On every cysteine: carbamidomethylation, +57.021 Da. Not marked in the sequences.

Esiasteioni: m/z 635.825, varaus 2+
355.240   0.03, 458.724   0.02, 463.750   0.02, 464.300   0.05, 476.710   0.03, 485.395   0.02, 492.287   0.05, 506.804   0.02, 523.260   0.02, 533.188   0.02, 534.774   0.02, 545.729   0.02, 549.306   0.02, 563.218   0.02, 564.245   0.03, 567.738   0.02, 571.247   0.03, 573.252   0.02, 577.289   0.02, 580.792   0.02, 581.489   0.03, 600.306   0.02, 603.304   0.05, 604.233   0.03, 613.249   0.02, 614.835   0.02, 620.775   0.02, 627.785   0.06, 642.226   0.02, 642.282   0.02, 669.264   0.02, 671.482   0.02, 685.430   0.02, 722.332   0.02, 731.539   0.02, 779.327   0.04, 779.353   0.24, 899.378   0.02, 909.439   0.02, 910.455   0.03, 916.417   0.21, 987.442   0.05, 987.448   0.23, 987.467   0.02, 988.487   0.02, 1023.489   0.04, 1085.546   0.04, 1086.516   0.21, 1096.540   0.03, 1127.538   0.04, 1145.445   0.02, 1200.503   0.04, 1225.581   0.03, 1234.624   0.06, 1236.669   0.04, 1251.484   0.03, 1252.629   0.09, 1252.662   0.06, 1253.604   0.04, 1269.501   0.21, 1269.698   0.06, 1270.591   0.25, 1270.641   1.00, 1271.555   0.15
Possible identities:
* AIVAHGSGSENTK: 99%
Modifications: none; Formula: C52H87N17O20; Calculated mass: 1269.6313 Da; Backbone bonds with an ion: 8 of 12; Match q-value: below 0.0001; Source protein: Peptidase (D1632_10165, A0A3M7LB30); Taxon: Chryseobacterium nematophagum; Observed mass: 1269.635 Da
Identified fragments: 355.240: b4 | 464.300: a5 | 492.287: b5 | 549.306: b6 | 600.306: y12 2+ | 722.332: y7 | 779.353: y8 | 899.378: y9-NH3 | 909.439: b10 | 916.417: y9 | 987.448: y10 | 1023.489: b11 | 1086.516: y11 | 1270.641: precursor

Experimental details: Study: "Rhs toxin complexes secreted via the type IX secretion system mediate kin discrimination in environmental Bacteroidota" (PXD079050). The material is from Chryseobacterium nematophagum. The sample: material: culture supernatant (secreted proteins); time: overnight culture; extract: TCA precipitation. enzyme=trypsin. Mass spectrometer: timsTOF HT.